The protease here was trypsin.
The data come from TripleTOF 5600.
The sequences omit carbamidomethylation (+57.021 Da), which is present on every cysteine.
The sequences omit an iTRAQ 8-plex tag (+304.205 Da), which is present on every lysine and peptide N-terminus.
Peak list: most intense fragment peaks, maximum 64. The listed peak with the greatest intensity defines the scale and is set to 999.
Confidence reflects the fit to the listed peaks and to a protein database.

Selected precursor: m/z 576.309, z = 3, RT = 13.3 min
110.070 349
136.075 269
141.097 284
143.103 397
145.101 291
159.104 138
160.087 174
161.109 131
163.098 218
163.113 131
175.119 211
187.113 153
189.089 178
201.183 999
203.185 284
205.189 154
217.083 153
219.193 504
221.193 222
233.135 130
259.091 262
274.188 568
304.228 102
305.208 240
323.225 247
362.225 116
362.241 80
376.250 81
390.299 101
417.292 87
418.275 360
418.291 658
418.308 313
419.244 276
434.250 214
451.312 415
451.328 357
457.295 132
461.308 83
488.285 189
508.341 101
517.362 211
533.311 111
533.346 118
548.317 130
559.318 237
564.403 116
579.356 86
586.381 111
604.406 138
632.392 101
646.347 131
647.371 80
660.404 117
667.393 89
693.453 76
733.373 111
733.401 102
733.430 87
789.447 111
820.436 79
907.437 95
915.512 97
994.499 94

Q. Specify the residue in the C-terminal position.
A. Residue: arginine (R).

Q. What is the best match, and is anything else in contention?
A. LVSESSSSSAVDVR
Probability correct: 99%

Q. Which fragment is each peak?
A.
- b1+, 418.291
- y2+, 274.188
- y5+, 559.318
- y1+, 175.119
- b2+, 517.362
- y4+, 488.285
- b3+, 604.406
- y6+, 646.347
- b3-H2O+, 586.381
- y7+, 733.373
- a1+, 390.299
- y9+, 907.437
- y10+, 994.499
- b4+, 733.430